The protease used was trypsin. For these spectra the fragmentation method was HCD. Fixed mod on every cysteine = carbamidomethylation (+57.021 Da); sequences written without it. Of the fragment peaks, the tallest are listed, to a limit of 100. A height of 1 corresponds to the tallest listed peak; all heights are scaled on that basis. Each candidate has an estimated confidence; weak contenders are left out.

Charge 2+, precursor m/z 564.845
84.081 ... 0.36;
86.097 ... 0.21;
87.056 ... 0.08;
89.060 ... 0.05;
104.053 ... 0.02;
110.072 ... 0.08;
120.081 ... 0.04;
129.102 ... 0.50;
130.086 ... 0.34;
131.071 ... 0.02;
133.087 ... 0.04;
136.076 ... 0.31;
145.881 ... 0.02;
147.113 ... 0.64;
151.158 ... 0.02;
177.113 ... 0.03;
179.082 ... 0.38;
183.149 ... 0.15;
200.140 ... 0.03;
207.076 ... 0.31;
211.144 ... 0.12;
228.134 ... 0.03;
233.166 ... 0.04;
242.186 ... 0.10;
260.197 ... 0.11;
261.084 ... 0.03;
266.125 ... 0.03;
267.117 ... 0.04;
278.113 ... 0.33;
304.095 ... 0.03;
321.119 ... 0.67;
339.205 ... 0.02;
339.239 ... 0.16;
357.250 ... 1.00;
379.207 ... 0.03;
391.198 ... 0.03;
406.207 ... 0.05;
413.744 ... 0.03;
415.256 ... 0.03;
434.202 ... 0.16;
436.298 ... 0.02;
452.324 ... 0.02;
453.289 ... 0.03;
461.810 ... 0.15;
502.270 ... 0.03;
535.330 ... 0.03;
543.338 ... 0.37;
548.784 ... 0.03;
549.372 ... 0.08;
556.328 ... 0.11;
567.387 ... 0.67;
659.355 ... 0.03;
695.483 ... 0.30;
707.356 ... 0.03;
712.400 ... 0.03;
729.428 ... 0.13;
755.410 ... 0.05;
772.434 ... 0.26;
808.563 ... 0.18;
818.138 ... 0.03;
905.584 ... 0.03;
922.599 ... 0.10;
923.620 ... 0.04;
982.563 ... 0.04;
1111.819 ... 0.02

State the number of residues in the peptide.
Peptide length = 9 residues.

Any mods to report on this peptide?
Yes. To be listed: carbamylation on the N-terminus.

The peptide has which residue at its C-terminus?
Lysine, i.e. K.

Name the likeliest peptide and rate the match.
[Carbamyl]-YNLKPIPLK, high, 99%

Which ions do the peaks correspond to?
147.11 → y1 +K
260.20 → y2 +L
357.25 → y3 +P
567.39 → y5 +PI
695.48 → y6 +K
808.56 → y7 +L
922.60 → y8 +N
461.81 → y8^2
207.08 → b1 +[Carbamyl]-Y
321.12 → b2 +N
434.20 → b3 +L
659.36 → b5 +KP
772.43 → b6 +I
982.56 → b8 +PL
129.10 → y1-18
130.09 → y1-17
242.19 → y2-18
339.24 → y3-18
452.32 → y4-18
905.58 → y8-17
453.29 → y8-17^2
304.10 → b2-17
755.41 → b6-17
179.08 → a1
406.21 → a3
556.33 → precursor-17^2
183.15 → int(PI-28)
200.14 → int(NL-28)
211.14 → int(PI)
228.13 → int(NL)
84.08 → Imm-K-17
86.10 → Imm-L/I
87.06 → Imm-N
136.08 → Imm-Y

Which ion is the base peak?
m/z 357.250 is assigned as y3, that is, the last 3 residues (PLK), charge 1+.

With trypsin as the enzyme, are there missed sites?
No missed sites.